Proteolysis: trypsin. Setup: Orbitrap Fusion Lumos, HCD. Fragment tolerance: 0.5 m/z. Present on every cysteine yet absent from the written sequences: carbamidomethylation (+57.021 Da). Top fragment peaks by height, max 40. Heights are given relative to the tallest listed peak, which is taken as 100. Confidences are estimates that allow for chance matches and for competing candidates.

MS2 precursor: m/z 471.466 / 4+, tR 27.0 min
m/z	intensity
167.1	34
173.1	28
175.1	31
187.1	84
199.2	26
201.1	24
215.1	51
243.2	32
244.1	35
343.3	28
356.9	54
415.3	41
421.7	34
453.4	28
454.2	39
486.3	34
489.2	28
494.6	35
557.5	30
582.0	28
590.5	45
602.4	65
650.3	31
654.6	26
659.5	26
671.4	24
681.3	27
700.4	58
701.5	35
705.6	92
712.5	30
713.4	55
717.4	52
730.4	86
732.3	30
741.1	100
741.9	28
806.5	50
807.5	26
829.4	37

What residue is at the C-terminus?
The residue is lysine (K).

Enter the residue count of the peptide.
Peptide length = 17 residues.

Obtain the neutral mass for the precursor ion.
The neutral mass is 1881.835 Da, from (m/z − 1.00728) × 4.

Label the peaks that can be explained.
mz,ion
415.3,y3
486.3,y4
557.5,y5
671.4,y6
590.5,y10(2+)
705.6,y12(2+)
741.1,y13(2+)
494.6,y13(3+)
806.5,y14(2+)
244.1,a3

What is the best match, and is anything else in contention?
AAEMATEHLEENAAHMK
Confidence in the match: 99%

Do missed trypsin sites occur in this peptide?
Count: 0.